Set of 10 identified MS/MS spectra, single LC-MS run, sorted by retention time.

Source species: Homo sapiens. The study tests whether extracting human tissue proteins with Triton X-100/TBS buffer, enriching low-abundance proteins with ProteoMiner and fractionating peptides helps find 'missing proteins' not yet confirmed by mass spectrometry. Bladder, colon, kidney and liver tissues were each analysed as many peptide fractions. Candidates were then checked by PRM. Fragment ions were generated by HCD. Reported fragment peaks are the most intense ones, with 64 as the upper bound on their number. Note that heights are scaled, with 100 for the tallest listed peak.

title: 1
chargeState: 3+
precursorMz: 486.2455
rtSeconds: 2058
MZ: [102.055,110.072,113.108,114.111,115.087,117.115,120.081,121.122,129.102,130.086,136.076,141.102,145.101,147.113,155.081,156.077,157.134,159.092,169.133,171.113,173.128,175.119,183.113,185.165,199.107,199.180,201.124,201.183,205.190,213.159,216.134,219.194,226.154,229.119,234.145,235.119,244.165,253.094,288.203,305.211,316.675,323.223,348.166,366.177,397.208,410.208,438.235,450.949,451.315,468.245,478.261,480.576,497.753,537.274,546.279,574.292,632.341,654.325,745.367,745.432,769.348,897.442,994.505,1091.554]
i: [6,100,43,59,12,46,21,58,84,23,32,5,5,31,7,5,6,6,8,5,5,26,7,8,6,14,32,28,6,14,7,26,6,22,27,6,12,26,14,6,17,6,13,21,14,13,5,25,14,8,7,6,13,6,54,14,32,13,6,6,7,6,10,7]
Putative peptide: LDHPPKDWAYSK [very strong]
Mass error: +0.0 ppm | Bond coverage: 10 of 11 | Precursor neutral mass: 1455.715 Da
Fragment annotation:
m/z 110.072: imm. H
m/z 129.102: y1-H2O
m/z 546.279: y9++
m/z 136.076: imm. Y
m/z 201.124: a2
m/z 147.113: y1
m/z 234.145: y2
m/z 130.086: y1-NH3
m/z 229.119: b2
m/z 366.177: b3
m/z 397.208: y3
m/z 497.753: y8++
m/z 410.208: y10+++
m/z 348.166: b3-H2O
m/z 654.325: y5
m/z 994.505: y8
m/z 468.245: y4
m/z 216.134: y2-H2O
m/z 1091.554: y9
m/z 769.348: y6
m/z 480.576: precursor-NH3+++
m/z 537.274: y9-H2O++
m/z 159.092: imm. W
m/z 199.107: y3++
m/z 897.442: y7
m/z 438.235: internal-PPKD

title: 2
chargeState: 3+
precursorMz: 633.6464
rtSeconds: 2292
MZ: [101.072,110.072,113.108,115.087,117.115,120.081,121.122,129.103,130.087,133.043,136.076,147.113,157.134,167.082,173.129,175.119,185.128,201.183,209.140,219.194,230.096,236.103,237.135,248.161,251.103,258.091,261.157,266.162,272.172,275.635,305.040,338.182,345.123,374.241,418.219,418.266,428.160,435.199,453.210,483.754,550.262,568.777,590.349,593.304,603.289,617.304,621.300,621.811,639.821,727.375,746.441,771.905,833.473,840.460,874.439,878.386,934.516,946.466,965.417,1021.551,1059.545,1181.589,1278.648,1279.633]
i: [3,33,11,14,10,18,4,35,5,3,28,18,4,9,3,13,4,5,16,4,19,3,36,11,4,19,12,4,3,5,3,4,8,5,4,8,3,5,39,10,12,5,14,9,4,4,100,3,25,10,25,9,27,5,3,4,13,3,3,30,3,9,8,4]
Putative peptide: HVTDPAPC[Carbamidomethyl]STSGVTAGLTK [very strong]
Mass error: -1.6 ppm | Bond coverage: 14 of 18 | Precursor neutral mass: 1897.917 Da
Fragment annotation:
m/z 621.300: b6
m/z 453.210: b4
m/z 237.135: b2
m/z 129.103: y1-H2O
m/z 110.072: imm. H
m/z 1021.551: y11
m/z 833.473: y9
m/z 639.821: y13++
m/z 746.441: y8
m/z 258.091: internal-PC[Carbamidomethyl]
m/z 230.096: internal-PC[Carbamidomethyl]-CO
m/z 147.113: y1
m/z 209.140: a2
m/z 590.349: y6
m/z 934.516: y10
m/z 550.262: b5
m/z 248.161: y2
m/z 1181.589: y12
m/z 593.304: a6
m/z 345.123: internal-PC[Carbamidomethyl]S
m/z 418.266: y4
m/z 1278.648: y13
m/z 130.087: y1-NH3
m/z 275.635: b5++
m/z 435.199: b4-H2O
m/z 603.289: b6-H2O
m/z 878.386: b8
m/z 338.182: b3
m/z 965.417: b9
m/z 133.043: imm. C(cam)

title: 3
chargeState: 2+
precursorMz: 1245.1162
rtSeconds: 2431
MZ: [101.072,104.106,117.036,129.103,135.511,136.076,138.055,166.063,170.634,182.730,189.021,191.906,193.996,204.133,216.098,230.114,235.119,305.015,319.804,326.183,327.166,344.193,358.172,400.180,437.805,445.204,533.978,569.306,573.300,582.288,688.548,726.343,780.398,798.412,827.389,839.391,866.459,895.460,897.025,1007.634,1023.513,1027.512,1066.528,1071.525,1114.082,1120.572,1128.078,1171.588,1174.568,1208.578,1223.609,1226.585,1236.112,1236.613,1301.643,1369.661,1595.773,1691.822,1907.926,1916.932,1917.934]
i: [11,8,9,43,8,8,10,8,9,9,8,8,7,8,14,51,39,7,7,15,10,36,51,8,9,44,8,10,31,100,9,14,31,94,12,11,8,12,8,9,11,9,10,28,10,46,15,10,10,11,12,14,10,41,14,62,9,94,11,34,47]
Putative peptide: TQQSKPQPPQPSTGSLTGSPHLSE [very strong]
Mass error: -0.6 ppm | Bond coverage: 14 of 23 | Precursor neutral mass: 2488.218 Da
Fragment annotation:
m/z 582.288: y5
m/z 798.412: b7
m/z 1691.822: y17
m/z 1369.661: y14
m/z 358.172: b3
m/z 230.114: b2
m/z 1917.934: y19 isotope
m/z 1120.572: b10
m/z 445.204: b4
m/z 1236.613: precursor-NH3++
m/z 235.119: internal-PH
m/z 344.193: internal-QSK
m/z 1916.932: y19
m/z 780.398: b7-H2O
m/z 573.300: b5
m/z 1071.525: b21++
m/z 1128.078: b22++
m/z 326.183: internal-QSK-H2O
m/z 216.098: internal-QS
m/z 726.343: y7
m/z 827.389: y8
m/z 895.460: b8
m/z 101.072: imm. Q
m/z 1907.926: b19
m/z 1171.588: b23++
m/z 1066.528: y21++
m/z 1236.112: precursor-H2O++
m/z 1027.512: y10

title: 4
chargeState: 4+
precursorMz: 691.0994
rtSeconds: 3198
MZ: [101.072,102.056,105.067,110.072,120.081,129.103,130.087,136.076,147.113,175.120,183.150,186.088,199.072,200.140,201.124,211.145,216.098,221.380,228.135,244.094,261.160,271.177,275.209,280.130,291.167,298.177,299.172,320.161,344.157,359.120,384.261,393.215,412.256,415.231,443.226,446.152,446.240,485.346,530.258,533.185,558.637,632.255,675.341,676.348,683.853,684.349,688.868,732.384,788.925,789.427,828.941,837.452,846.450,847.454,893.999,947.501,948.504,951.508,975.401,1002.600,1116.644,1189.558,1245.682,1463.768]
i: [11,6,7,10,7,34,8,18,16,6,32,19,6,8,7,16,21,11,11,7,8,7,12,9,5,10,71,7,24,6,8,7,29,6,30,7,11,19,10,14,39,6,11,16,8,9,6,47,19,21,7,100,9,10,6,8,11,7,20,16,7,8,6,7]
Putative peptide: SQQVSSNEDLPISMENPYKEPLKK [very strong]
Mass error: +1.6 ppm | Bond coverage: 16 of 23 | Precursor neutral mass: 2760.368 Da
Fragment annotation:
m/z 837.452: y14++
m/z 732.384: y12++
m/z 558.637: y14+++
m/z 129.103: y1-H2O
m/z 183.150: internal-LP-CO
m/z 443.226: b4
m/z 344.157: b3
m/z 789.427: y13++ isotope
m/z 216.098: b2
m/z 975.401: b9
m/z 788.925: y13++
m/z 485.346: y4
m/z 136.076: imm. Y
m/z 147.113: y1
m/z 1002.600: y8
m/z 211.145: internal-LP
m/z 275.209: y2
m/z 101.072: imm. Q
m/z 228.135: internal-QV
m/z 298.177: internal-PIS
m/z 530.258: b5
m/z 130.087: y1-NH3
m/z 200.140: internal-QV-CO
m/z 244.094: internal-NE
m/z 201.124: internal-IS
m/z 951.508: y16++
m/z 828.941: y14-NH3++
m/z 446.152: internal-SNED
m/z 1463.768: y12
m/z 1116.644: y9
m/z 102.056: imm. E
m/z 415.231: a4
m/z 1245.682: y10
m/z 688.868: y11++
m/z 359.120: internal-NED
m/z 199.072: b2-NH3
m/z 893.999: y15++

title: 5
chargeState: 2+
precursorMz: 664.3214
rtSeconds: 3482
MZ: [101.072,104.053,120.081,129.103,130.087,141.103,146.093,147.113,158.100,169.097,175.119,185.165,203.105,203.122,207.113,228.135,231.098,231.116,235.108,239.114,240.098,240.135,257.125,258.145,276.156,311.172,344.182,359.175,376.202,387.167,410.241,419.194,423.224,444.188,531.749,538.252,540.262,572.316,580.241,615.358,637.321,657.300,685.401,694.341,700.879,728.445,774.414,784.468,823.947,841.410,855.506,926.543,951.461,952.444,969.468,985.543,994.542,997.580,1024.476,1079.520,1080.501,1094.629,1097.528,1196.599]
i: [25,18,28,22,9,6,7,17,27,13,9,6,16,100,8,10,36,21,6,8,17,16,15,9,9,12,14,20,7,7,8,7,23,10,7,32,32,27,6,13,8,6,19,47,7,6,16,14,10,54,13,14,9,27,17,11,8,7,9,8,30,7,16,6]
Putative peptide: MVQQFGVDFEK [very strong]
Mass error: +0.3 ppm | Bond coverage: 10 of 10 | Precursor neutral mass: 1326.628 Da
Fragment annotation:
m/z 203.122: a2
m/z 841.410: y7
m/z 694.341: y6
m/z 538.252: y4
m/z 540.262: y9-H2O++
m/z 1080.501: y9-NH3
m/z 120.081: imm. F
m/z 952.444: y8-NH3
m/z 101.072: imm. Q
m/z 423.224: y3
m/z 129.103: y1-H2O
m/z 231.116: b2
m/z 359.175: b3
m/z 104.053: imm. M
m/z 969.468: y8
m/z 147.113: y1
m/z 1097.528: y9
m/z 257.125: internal-QQ
m/z 228.135: internal-VQ
m/z 258.145: y2-H2O
m/z 951.461: y8-H2O
m/z 130.087: y1-NH3
m/z 276.156: y2
m/z 637.321: y5
m/z 1079.520: y9-H2O
m/z 419.194: internal-FGVD
m/z 1196.599: y10
Likely interfering peptide: TEIVFTGEKEQLAQAVAR [z=3] - y1 175.119, b2 231.098, b3 344.182, y6 615.358, y7 728.445, y9 985.543

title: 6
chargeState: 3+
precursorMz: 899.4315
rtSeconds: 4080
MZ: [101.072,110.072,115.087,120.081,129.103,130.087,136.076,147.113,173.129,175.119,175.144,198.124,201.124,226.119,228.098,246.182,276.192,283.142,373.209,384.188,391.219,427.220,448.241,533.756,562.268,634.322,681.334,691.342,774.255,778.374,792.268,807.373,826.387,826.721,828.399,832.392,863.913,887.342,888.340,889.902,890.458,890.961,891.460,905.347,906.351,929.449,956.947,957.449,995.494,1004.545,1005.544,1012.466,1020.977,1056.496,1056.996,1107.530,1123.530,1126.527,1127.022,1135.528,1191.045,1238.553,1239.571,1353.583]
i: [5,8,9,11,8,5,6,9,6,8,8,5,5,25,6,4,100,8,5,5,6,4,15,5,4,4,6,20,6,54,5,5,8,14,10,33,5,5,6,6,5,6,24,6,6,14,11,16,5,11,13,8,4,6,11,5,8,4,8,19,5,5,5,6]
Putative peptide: LSPQGTAQGELFLDDGHTFNYQTR selected as M+1 [strong]
Bond coverage: 15 of 23 | Precursor neutral mass: 2695.273 Da (M+1 peak)
Fragment annotation:
m/z 832.392: y22+++
m/z 1135.528: y20++
m/z 957.449: y16++ isotope
m/z 929.449: y7
m/z 1056.996: y18++ isotope
m/z 956.947: y16++
m/z 120.081: imm. F
m/z 828.399: y6
m/z 110.072: imm. H
m/z 1127.022: y20-NH3++
m/z 1012.466: y17-NH3++
m/z 175.119: y1
m/z 283.142: internal-PQG
m/z 1123.530: y9
m/z 1056.496: y18++
m/z 1353.583: y11
m/z 173.129: a2
m/z 136.076: imm. Y
m/z 681.334: y5
m/z 807.373: y13++
m/z 1239.571: y22-NH3++
m/z 1191.045: y21-NH3++
m/z 201.124: b2
m/z 1238.553: y10
m/z 101.072: imm. Q
m/z 533.756: y8++
m/z 863.913: y14++
m/z 384.188: internal-PQGT
m/z 1126.527: y20-H2O++
m/z 1020.977: y17++
m/z 562.268: y9++

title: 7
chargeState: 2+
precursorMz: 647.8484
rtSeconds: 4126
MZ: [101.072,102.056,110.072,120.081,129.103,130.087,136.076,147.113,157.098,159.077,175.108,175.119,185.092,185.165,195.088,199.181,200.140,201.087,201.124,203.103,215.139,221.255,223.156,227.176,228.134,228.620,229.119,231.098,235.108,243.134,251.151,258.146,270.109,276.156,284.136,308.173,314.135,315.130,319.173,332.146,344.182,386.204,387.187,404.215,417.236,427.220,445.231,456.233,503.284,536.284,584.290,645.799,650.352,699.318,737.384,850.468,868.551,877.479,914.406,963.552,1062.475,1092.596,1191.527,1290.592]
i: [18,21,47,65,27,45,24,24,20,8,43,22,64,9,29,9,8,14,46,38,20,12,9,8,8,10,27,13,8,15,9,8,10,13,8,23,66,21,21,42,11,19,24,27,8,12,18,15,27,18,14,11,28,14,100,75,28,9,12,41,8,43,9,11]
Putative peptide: TTELLSFVQEK [very strong]
Mass error: +0.5 ppm | Bond coverage: 9 of 10 | Precursor neutral mass: 1293.682 Da
Fragment annotation:
m/z 737.384: y6
m/z 850.468: y7
m/z 314.135: b3-H2O
m/z 120.081: imm. F
m/z 185.092: b2-H2O
m/z 201.124: internal-LS
m/z 130.087: y1-NH3
m/z 1092.596: y9
m/z 175.108: a2
m/z 332.146: b3
m/z 963.552: y8
m/z 203.103: b2
m/z 650.352: y5
m/z 503.284: y4
m/z 129.103: y1-H2O
m/z 404.215: y3
m/z 147.113: y1
m/z 387.187: y3-NH3
m/z 102.056: imm. E
m/z 215.139: internal-EL-CO
m/z 386.204: y3-H2O
m/z 445.231: b4
m/z 101.072: imm. Q
m/z 243.134: internal-EL
m/z 231.098: internal-TE
m/z 276.156: y2
m/z 427.220: b4-H2O
m/z 344.182: internal-TEL
m/z 199.181: internal-LL-CO
m/z 227.176: internal-LL
m/z 417.236: a4
m/z 228.134: internal-VQ
m/z 258.146: y2-H2O
m/z 235.108: internal-SF
m/z 200.140: internal-VQ-CO
Likely interfering peptide: DLIGHIVEFSQDQHGSR [z=3] - y1 175.119, b2 229.119, y3 319.173, y4 456.233, b5 536.284, y5 584.290, y6 699.318, b8 877.479, y8 914.406

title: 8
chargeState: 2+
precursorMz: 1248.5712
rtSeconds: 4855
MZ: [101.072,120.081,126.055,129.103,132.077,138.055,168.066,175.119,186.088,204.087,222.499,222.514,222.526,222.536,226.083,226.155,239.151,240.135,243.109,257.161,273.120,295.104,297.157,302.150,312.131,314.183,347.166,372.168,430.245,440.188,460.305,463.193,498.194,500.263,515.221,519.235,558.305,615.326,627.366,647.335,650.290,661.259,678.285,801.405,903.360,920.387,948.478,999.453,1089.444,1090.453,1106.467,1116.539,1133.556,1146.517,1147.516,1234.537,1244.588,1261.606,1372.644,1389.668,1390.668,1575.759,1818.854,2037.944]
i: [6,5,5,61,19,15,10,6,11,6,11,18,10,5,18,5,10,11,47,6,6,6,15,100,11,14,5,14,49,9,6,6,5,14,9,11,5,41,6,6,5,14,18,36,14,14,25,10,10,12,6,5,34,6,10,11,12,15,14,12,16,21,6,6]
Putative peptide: NQSQGYNQWQQGQFWGQKPW selected as M+1 [strong]
Bond coverage: 14 of 19 | Precursor neutral mass: 2495.128 Da (M+1 peak)
Fragment annotation:
m/z 302.150: y2
m/z 430.245: y3
m/z 243.109: b2
m/z 615.326: y5
m/z 801.405: y6
m/z 1133.556: y9
m/z 948.478: y7
m/z 1575.759: y12
m/z 678.285: b6
m/z 226.083: b2-NH3
m/z 1390.668: y11 isotope
m/z 1261.606: y10
m/z 372.168: internal-WGQ
m/z 1372.644: y11-NH3
m/z 903.360: b8-NH3
m/z 920.387: b8
m/z 500.263: internal-WGQK
m/z 314.183: internal-GQK
m/z 661.259: b6-NH3
m/z 1244.588: y10-NH3
m/z 1389.668: y11
m/z 1090.453: b9-NH3 isotope
m/z 1234.537: b10
m/z 312.131: b3-H2O
m/z 186.088: internal-QG
m/z 519.235: internal-GQFW
m/z 1089.444: b9-NH3
m/z 440.188: b4-H2O
m/z 515.221: b5
m/z 1106.467: b9
m/z 273.120: internal-SQG
m/z 257.161: internal-QK
m/z 2037.944: y16
m/z 101.072: imm. Q
m/z 463.193: internal-QGYN
m/z 226.155: internal-KP
m/z 650.290: a6
m/z 498.194: b5-NH3
m/z 120.081: imm. F
m/z 558.305: y4

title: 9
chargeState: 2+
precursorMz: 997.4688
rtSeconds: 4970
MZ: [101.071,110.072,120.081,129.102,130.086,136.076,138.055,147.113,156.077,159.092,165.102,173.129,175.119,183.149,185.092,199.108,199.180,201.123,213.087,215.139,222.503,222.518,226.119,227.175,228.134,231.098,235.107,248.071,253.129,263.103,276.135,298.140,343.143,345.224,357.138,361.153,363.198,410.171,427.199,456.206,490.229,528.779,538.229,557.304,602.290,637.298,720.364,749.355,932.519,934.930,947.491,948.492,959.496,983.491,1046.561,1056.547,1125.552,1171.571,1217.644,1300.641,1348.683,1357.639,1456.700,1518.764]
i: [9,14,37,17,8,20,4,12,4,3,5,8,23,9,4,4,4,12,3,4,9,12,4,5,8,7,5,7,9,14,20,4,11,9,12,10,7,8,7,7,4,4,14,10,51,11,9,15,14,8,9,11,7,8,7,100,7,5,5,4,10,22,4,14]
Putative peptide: FDFQVGEDPPLFPSENR [very strong]
Mass error: +0.6 ppm | Bond coverage: 10 of 16 | Precursor neutral mass: 1992.923 Da
Fragment annotation:
m/z 1056.547: y9
m/z 602.290: y5
m/z 120.081: imm. F
m/z 175.119: y1
m/z 1357.639: y12
m/z 276.135: internal-FQ
m/z 749.355: y6
m/z 263.103: b2
m/z 538.229: b4
m/z 637.298: b5
m/z 101.071: imm. Q
m/z 228.134: internal-QV
m/z 410.171: b3
m/z 959.496: y8
m/z 235.107: a2
m/z 1171.571: y10
m/z 528.779: y9++
m/z 1456.700: y13
m/z 185.092: internal-PS
m/z 490.229: internal-DFQV
m/z 213.087: internal-DP

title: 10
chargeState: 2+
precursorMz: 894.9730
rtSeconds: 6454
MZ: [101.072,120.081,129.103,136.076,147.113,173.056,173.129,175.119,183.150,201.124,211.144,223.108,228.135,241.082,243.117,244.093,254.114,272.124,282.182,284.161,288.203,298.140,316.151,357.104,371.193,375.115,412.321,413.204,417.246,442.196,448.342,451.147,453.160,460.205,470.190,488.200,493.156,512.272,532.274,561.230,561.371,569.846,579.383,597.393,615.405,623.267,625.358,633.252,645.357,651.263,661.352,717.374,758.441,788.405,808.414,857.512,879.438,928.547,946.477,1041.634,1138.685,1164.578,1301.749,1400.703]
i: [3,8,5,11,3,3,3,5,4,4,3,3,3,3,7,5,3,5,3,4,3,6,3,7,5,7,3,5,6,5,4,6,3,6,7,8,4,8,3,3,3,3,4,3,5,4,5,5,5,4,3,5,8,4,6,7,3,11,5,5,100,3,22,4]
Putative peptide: GDDSLYPIAVLIDELR [very strong]
Mass error: +0.5 ppm | Bond coverage: 13 of 15 | Precursor neutral mass: 1787.931 Da
Fragment annotation:
m/z 1138.685: y10
m/z 1301.749: y11
m/z 928.547: y8
m/z 136.076: imm. Y
m/z 488.200: b5
m/z 758.441: y6
m/z 375.115: b4
m/z 470.190: b5-H2O
m/z 857.512: y7
m/z 357.104: b4-H2O
m/z 417.246: y3
m/z 460.205: a5
m/z 298.140: internal-DSL-H2O
m/z 175.119: y1
m/z 633.252: b6-H2O
m/z 645.357: y5
m/z 1041.634: y9
m/z 651.263: b6
m/z 183.150: internal-PI-CO
m/z 201.124: internal-SL
m/z 623.267: a6
m/z 288.203: y2
m/z 569.846: y10++
m/z 173.056: b2
m/z 211.144: internal-PI
m/z 532.274: y4
m/z 173.129: internal-SL-CO
m/z 282.182: internal-PIA
m/z 316.151: internal-DSL